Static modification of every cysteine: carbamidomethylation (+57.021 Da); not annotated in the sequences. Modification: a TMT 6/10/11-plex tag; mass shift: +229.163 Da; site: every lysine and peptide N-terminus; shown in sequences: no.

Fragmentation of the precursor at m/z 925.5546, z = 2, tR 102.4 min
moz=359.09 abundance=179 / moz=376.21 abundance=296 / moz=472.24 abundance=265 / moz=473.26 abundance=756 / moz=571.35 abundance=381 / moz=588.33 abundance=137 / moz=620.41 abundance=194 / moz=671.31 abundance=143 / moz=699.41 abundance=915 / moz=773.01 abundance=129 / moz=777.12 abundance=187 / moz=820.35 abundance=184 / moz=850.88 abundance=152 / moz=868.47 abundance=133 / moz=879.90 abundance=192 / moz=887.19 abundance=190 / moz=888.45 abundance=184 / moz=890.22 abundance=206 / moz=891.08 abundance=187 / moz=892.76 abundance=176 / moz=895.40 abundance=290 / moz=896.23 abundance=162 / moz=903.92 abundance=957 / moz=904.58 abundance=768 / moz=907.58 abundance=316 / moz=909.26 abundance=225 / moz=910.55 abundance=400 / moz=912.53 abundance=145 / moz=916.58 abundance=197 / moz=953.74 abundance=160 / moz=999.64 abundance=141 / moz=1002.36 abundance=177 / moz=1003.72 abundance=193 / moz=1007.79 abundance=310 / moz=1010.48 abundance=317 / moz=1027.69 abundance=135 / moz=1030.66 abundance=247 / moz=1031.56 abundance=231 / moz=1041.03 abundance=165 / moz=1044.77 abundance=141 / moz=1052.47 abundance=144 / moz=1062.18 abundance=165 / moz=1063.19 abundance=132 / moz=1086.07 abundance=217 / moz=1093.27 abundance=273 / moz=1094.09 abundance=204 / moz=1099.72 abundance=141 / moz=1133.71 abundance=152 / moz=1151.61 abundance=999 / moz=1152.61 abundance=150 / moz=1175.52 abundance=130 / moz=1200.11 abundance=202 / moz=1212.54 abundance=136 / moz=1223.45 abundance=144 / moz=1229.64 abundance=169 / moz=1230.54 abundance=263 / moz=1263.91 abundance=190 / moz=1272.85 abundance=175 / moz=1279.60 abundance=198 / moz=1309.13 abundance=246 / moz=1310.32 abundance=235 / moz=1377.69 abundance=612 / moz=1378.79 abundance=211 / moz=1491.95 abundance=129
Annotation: {"376.21": "y1+", "473.26": "y2+", "620.41": "y3+", "820.35": "y5+", "907.58": "y6+", "1151.61": "y8+", "1279.60": "y9+", "1491.95": "y11+", "359.09": "b1+", "472.24": "b2+", "571.35": "b3+", "699.41": "b4+", "1030.66": "b7+", "1230.54": "b9+", "1377.69": "b10+", "1212.54": "b9-H2O+", "671.31": "a4+", "916.58": "parent-H2O++", "1152.61": "y8+ M+1"}
Potential peptides:
1. ELVQPFSSLFPK | secure, 99%
PTMs: only the fixed ones | Formula: C83[13C]8H142N16[15N]2O22 | Calculated mass: 1849.0755 Da | Cleavages seen: 9 of 11 | Organism: Homo sapiens | Precursor neutral mass: 1849.095 Da

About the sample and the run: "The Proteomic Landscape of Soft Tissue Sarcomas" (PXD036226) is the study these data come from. Organism(s): Homo sapiens. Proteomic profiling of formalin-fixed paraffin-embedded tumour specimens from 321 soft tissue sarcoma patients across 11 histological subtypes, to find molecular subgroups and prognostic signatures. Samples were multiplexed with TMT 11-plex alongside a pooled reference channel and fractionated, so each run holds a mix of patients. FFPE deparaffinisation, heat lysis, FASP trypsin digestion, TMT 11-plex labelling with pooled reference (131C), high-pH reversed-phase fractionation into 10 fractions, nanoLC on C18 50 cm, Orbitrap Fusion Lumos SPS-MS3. Proteolysis was carried out with trypsin. Tandem mass spectra were obtained on Orbitrap Fusion Lumos by means of CID fragmentation. Fragments were measured at unit resolution, so match them within 0.5 m/z.